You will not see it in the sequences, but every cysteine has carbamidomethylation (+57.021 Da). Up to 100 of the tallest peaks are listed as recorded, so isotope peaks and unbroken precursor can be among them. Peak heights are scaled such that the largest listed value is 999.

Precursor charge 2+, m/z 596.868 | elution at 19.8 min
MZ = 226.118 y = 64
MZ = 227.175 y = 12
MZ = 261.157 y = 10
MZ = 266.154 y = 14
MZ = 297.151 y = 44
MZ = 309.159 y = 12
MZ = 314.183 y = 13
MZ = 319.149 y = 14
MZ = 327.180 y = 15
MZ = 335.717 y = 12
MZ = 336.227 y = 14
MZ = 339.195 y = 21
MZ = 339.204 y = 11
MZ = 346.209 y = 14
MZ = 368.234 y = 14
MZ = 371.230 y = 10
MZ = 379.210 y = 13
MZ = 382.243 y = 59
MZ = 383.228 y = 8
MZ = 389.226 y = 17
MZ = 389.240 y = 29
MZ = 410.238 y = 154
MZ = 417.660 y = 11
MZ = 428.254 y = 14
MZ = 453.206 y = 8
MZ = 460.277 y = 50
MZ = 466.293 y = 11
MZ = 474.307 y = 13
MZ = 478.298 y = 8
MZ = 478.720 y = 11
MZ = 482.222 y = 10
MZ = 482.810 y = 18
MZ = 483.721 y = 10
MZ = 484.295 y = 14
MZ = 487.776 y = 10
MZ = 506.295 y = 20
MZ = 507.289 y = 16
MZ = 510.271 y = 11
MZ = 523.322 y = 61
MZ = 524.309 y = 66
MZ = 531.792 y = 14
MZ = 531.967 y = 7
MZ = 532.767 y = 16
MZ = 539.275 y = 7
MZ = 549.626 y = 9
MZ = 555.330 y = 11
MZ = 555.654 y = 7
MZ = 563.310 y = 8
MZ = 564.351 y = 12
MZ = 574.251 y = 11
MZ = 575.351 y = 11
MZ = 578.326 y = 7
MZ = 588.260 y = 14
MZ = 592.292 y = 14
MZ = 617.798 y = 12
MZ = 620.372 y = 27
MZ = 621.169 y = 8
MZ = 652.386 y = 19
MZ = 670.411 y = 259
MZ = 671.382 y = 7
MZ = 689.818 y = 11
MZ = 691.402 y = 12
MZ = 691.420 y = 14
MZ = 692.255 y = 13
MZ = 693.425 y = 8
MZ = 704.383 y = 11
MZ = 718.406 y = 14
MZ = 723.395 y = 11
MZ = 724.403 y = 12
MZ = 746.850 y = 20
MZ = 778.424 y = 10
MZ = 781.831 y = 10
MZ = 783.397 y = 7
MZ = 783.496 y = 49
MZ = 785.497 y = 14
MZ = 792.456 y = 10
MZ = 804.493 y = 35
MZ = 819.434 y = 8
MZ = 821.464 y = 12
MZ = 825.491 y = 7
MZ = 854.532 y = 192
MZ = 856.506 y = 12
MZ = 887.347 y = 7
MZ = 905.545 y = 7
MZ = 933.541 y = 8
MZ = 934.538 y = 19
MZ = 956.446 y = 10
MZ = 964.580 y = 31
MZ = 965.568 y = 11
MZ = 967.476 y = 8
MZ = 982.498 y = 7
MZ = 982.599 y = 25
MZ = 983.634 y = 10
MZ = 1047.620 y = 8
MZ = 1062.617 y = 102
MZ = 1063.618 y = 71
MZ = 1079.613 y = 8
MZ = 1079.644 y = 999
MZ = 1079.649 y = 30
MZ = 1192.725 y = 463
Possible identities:
1. IPQALPLAELK: 99%
Modified residues: none | Formula: C56H97N13O15 | Theoretical neutral mass: 1191.7227 Da | Explained intensity: 77% | Bonds covered: 9 of 10 | Protein match: Chromatin modification-related protein EAF1 (EAF1, Q06337) | Protein's organism: Saccharomyces cerevisiae | Precursor neutral mass: 1191.721 Da | Residues whose order the peaks leave open: L10-K11
Assignments: y3 389.240; y4 460.277; y6 670.411; y6^2 335.717; y7 783.496; y8 854.532; y9 982.599; y10 1079.644; b3 339.204; b4 410.238; b5 523.322; b6 620.372; b8 804.493; b9 933.541; y3-H2O 371.230; y9-H2O 964.580; y9-NH3 965.568; y10-NH3 1062.617; b5-NH3 506.295; a4 382.243; a9 905.545; parent 1192.725; int(PQ) 226.118; int(PQA) 297.151; int(PQALP) 507.289; int(PLAEL) 524.309; y10-NH3 M+1 1063.618

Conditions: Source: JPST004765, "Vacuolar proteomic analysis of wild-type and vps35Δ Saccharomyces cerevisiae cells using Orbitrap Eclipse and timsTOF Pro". The material is from Saccharomyces cerevisiae. Vacuoles isolated from stationary-phase yeast cells; label-free LC-MS/MS acquired on Orbitrap Eclipse and timsTOF Pro for cross-validation. Experimental condition: strain: BY4741; material: isolated vacuoles; genotype: vps35 deletion; time: stationary phase. The enzyme used for digestion was trypsin.